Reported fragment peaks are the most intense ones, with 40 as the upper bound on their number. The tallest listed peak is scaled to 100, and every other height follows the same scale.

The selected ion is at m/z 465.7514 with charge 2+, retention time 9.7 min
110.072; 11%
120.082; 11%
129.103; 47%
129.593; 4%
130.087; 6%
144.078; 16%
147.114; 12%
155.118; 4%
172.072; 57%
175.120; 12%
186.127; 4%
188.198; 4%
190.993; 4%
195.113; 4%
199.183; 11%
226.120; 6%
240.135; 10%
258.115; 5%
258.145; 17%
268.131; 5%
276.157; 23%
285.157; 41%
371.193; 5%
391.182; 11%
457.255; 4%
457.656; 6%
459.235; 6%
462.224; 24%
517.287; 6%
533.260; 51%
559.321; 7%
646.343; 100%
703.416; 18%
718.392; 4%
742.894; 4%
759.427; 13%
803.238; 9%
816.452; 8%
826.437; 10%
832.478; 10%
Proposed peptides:
- NGIIAADEK, firm, 99%
Calculated mass: 929.4818 Da; Explained intensity: 71%; Protein match: 3-isopropylmalate dehydratase large subunit (leuC, A0A8S0XXE3); Measured neutral mass: 929.488 Da
Annotation:
| m/z | ion |
|---|---|
| 129.103 | y1-H2O+ |
| 130.087 | y1-NH3+ |
| 144.078 | a2+ |
| 147.114 | y1+ |
| 172.072 | b2+ |
| 258.145 | y2-H2O+ |
| 268.131 | b3-NH3+ |
| 276.157 | y2+ |
| 285.157 | b3+ |
| 371.193 | int(IAAD) |
| 391.182 | y3+ |
| 462.224 | y4+ |
| 533.260 | y5+ |
| 646.343 | y6+ |
| 759.427 | y7+ |
| 816.452 | y8+ |

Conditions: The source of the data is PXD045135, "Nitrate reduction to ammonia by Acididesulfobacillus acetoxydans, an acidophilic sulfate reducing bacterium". The sample was obtained from Acididesulfobacillus acetoxydans. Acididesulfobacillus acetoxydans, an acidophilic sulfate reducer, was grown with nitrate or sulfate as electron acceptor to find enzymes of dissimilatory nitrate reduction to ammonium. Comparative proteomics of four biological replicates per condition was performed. The proteins had been digested by trypsin. Mass spectrometer: Orbitrap Exploris 480. Fragmentation method: HCD.